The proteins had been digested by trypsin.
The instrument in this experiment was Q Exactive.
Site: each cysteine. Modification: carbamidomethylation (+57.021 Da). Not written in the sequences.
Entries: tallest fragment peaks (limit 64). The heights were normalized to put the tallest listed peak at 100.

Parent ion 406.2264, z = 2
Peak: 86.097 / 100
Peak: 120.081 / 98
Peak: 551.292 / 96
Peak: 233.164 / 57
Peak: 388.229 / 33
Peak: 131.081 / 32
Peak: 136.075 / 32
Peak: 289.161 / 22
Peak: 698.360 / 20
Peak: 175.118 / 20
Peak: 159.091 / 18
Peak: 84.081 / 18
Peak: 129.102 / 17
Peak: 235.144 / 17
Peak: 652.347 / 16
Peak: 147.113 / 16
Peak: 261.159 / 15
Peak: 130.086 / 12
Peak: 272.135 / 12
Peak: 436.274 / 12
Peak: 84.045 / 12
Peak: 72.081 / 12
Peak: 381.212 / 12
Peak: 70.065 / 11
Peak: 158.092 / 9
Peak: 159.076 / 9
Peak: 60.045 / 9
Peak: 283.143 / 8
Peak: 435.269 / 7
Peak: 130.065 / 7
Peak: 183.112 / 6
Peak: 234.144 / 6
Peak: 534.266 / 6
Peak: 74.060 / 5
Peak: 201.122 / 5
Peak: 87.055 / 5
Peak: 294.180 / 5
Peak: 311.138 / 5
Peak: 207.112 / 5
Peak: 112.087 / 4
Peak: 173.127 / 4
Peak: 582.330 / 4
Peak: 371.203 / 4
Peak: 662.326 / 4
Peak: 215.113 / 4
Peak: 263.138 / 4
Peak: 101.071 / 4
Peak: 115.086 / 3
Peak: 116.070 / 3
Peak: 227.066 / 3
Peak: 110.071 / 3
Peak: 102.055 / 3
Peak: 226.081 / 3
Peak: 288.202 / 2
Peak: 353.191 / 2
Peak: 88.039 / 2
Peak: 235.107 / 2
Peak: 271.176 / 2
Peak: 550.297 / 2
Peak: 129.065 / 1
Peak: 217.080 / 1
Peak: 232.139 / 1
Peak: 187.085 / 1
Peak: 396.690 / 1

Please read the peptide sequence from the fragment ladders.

From precursor m/z 406.2264 and charge 2+, the neutral mass comes to 810.438 Da.

From a start of water plus a proton (19.018), the y ions read from the C-terminal end:
y1 175.118: +156.100 = R
y2 232.139: +57.021 = G
y3 289.161: +57.022 = G
y4 388.229: +99.068 = V
y5 551.292: +163.063 = Y
y6 698.360: +147.068 = F
Last y ion to MH+: 113.09 = L/I

The spectrum matches LFYVGGR, whose calculated mass is 810.439 Da. The steps do not tell L from I, so the letters chosen there are not shown by the ladders.

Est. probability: 99%
Explained peaks: 72.08 is imm. V, 86.10 is imm. L/I, 112.09 is imm. R-NH3, 120.08 is imm. F, 136.08 is imm. Y, 158.09 is y1-NH3, 175.12 is y1, 215.11 is y2-NH3, 232.14 is y2, 233.16 is a2, 235.14 is int(YV-CO), 261.16 is b2, 263.14 is int(YV), 272.14 is y3-NH3, 283.14 is int(FY-CO), 289.16 is y3, 311.14 is int(FY), 371.20 is y4-NH3, 388.23 is y4, 534.27 is y5-NH3, 551.29 is y5, 698.36 is y6